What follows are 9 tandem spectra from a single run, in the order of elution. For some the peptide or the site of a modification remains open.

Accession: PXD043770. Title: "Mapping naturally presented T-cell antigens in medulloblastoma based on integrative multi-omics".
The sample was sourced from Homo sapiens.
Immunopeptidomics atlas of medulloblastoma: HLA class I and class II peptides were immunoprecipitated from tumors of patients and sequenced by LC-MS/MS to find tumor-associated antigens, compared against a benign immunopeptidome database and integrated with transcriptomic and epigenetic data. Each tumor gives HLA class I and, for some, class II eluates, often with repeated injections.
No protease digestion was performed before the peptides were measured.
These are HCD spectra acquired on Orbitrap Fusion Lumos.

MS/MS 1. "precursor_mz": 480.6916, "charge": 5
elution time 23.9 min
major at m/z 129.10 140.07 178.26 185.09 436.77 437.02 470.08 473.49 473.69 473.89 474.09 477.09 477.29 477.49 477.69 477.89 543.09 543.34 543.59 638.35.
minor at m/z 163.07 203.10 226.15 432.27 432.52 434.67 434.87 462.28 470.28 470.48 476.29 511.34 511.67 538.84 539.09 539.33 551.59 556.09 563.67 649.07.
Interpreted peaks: y2 +SG (163.07), y6 (638.35), y18⁵⁺ (434.67), a2 (203.10), prec-H2O⁵⁺ (477.09), prec-NH3⁵⁺ (477.29), internal KRF (432.27), internal SFKL (476.29), y18⁵⁺ iso1 (434.87), prec-NH3⁵⁺ iso1 (477.49), prec-NH3⁵⁺ iso2 (477.69), prec-NH3⁵⁺ iso3 (477.89)
Matches: {"ETPKKKKKRFSFKKSFKLSG": "about even"}

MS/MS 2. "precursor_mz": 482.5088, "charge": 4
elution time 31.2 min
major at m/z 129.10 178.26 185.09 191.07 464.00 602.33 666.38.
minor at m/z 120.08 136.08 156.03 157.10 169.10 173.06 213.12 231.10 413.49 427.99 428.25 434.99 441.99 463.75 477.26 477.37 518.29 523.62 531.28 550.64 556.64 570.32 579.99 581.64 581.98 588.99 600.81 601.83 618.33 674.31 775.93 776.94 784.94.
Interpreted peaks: y2 +DG (191.07), y16³⁺ (581.64), b2 +SP (185.09), b14²⁺ (784.94), b14³⁺ (523.62), y2-H2O (173.06), b5-H2O (531.28), b6-H2O (602.33), b14-H2O²⁺ (775.93), a2 (157.10), imm. Y (136.08), y16³⁺ iso1 (581.98)
Matches: {"SPHRAATSYRLKLSPADG": "about even"}

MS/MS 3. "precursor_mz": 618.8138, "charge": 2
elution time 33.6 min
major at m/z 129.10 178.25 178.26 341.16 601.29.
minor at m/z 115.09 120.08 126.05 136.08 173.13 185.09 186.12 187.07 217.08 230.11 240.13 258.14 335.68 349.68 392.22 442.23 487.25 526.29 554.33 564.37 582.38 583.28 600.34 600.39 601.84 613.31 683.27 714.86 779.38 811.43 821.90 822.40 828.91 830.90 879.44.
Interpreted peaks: no assignments
Matches: unassigned

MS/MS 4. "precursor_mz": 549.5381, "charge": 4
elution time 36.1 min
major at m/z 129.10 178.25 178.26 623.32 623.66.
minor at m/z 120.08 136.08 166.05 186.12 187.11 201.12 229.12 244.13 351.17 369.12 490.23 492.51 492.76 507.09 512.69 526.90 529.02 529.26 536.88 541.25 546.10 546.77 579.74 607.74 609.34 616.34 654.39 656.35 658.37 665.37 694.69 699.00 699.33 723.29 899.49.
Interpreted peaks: y1 +M(+15.99) (166.05), y3 +GK (351.17), y7 (723.29), y10²⁺ +AGK (490.23), y11²⁺ +I (546.77), y18³⁺ (623.32), y19³⁺ +V (656.35), y19⁴⁺ (492.51), y20³⁺ +D (694.69), b2 +LD (229.12), a2 (201.12), imm. Y (136.08), y19⁴⁺ iso1 (492.76), y18³⁺ iso1 (623.66)
Matches: {"LDVGGKKEYLIAGKAEGDGKM(+15.99)": "highly likely"}
Intensity explained: 31%
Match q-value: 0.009
Organism: Homo sapiens
Residues the ladder does not order: G4-L10, A12-K14, A15-D18, G19-K20

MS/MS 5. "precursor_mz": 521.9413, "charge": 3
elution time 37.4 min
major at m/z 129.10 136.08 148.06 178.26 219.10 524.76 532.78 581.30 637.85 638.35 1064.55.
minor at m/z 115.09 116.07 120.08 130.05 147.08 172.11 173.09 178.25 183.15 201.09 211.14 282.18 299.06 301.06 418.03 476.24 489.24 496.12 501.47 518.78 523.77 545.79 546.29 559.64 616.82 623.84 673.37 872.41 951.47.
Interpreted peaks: y1 +E (148.06), y2 +A (219.10), b9 (951.47), b9²⁺ (476.24), b10 +L (1064.55), b10²⁺ (532.78), b11²⁺ +P (581.30), b12²⁺ +L (637.85), b13²⁺ +A (673.37), y1-H2O (130.05), y2-H2O (201.09), b10-H2O²⁺ (523.77), a2 (172.11), internal TA (173.09), internal LP-CO (183.15), internal LP (211.14), internal ALP (282.18), b12²⁺ iso1 (638.35)
Matches: {"AQHKDQTAALPLAAE": "highly likely"}
Intensity explained: 52%
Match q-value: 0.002
Organism: Homo sapiens
Residues the ladder does not order: A1-A9

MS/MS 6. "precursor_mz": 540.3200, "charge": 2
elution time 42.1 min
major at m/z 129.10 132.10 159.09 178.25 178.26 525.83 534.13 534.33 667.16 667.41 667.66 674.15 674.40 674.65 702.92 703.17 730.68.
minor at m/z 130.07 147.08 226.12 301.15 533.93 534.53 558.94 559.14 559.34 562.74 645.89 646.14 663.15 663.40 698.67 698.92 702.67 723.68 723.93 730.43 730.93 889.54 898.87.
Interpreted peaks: no assignments
Matches: unassigned

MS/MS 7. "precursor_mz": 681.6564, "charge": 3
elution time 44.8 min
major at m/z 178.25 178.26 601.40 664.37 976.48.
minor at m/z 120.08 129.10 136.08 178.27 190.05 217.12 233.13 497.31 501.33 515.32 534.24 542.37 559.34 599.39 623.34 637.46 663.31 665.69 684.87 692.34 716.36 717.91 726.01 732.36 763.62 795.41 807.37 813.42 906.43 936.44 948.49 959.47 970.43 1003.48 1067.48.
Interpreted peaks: y2 +PT (217.12), y6 (692.34), y7 +D (807.37), y8 +Y (970.43), y9 +P (1067.48), y9²⁺ (534.24), y16²⁺ (936.44), b8 (813.42), b9 +Y (976.48), y8-CH4SO (906.43), y9-CH4SO (1003.48), b8-H2O (795.41), b9-NH3 (959.47), a9 (948.49), imm. Y (136.08)
Matches: {"NGGERLVSYPYDM(+15.99)ARTPT": "highly likely"}
Intensity explained: 25%
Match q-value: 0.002
Organism: Homo sapiens
Residues the ladder does not order: N1-G2, G3-S8, M13-T16, P17-T18

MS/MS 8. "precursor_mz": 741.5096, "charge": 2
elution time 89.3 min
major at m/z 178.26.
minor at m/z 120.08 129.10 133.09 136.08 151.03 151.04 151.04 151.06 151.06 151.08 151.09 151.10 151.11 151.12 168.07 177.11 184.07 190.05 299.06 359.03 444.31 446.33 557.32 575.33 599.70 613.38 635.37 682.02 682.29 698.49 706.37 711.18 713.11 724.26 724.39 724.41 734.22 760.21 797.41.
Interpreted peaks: no assignments
Matches: unassigned

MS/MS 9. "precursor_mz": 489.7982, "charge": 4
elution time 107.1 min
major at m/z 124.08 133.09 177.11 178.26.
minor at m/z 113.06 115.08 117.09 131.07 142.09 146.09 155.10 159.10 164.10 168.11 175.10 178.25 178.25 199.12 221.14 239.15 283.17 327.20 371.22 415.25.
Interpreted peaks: no assignments
Matches: no peptide assigned